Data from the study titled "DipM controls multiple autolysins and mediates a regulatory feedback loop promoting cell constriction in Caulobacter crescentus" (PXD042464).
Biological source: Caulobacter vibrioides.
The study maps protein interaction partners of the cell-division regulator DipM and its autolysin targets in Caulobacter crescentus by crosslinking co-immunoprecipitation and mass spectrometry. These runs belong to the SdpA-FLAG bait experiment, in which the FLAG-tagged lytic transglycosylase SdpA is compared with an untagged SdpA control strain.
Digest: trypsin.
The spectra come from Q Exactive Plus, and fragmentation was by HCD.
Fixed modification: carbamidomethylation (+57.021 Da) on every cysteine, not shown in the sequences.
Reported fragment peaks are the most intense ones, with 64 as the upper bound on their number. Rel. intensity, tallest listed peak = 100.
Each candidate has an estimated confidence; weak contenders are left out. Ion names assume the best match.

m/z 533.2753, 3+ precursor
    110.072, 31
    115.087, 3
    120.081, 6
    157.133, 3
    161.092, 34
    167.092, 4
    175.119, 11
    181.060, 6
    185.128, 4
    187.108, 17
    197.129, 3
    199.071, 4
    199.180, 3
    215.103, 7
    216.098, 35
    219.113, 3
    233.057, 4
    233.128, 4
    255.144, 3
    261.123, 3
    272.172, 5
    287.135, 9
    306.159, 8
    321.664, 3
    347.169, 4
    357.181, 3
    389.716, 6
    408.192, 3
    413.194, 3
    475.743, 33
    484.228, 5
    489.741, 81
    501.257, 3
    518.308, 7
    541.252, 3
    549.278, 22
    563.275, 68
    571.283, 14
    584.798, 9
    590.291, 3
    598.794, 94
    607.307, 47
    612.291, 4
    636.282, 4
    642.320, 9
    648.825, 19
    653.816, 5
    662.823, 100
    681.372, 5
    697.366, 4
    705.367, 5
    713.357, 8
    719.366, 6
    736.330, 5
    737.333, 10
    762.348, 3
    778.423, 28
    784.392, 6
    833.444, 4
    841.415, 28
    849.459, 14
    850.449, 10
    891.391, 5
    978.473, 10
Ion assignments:
* 110.072 = immonium H
* 120.081 = immonium F
* 157.133 = internal-IA-CO
* 161.092 = y2
* 185.128 = internal-IA
* 219.113 = internal-FA
* 321.664 = b6²⁺
* 347.169 = internal-FAQ
* 357.181 = b7²⁺
* 413.194 = internal-AGHF
* 484.228 = internal-HFAQ
* 489.741 = b10²⁺
* 563.275 = b11²⁺
* 571.283 = b5
* 598.794 = b12²⁺
* 607.307 = y13²⁺
* 642.320 = b6
* 653.816 = b13-H2O²⁺
* 662.823 = b13²⁺
* 713.357 = b7
* 719.366 = b14²⁺
* 784.392 = b8
* 841.415 = b9
* 978.473 = b10
Candidate: LRDADAAAGHFAQIAA, high, 99%
Mods: none
Error: +2.0 ppm
Share of listed intensity explained: 63%
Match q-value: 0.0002
Organism: Caulobacter vibrioides
Neutral mass: 1596.804 Da
Termini: one end was not made by the enzyme